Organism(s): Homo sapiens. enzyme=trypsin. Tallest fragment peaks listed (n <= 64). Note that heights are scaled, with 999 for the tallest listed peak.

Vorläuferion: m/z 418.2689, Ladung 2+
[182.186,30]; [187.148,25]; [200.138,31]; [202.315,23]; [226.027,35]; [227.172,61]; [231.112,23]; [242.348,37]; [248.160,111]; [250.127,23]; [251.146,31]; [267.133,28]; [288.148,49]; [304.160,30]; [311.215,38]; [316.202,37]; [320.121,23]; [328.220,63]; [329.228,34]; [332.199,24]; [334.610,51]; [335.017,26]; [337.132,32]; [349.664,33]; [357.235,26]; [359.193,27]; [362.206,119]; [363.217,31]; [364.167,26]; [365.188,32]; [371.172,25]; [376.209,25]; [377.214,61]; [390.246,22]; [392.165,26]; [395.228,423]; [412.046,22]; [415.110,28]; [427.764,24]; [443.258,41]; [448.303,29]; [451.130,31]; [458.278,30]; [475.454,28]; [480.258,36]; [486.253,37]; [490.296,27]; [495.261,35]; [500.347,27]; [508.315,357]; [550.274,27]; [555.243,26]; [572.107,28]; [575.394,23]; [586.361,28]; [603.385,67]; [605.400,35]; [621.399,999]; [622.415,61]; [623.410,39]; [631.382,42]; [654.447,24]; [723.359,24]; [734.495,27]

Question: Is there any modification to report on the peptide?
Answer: No, there is none to report.

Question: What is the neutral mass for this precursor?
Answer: 834.523 Da, from (m/z − 1.00728) × 2.

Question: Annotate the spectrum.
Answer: {"248.160": "y2", "395.228": "y3", "508.315": "y4", "621.399": "y5", "734.495": "y6", "328.220": "b3", "377.214": "y3-H2O", "490.296": "y4-H2O", "603.385": "y5-H2O", "187.148": "a2", "362.206": "internal-LFT"}

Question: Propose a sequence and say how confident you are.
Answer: TIILFTK [0.99]

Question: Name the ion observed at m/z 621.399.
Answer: That peak, m/z 621.399, is y5: the last 5 residues (ILFTK), charge 1+.

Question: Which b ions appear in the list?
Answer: b3.

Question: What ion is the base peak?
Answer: The peak at m/z 621.399 belongs to y5, i.e. the last 5 residues (ILFTK), charge 1+.

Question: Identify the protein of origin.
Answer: Importin-11 (IPO11, Q9UI26), residues 269 to 275.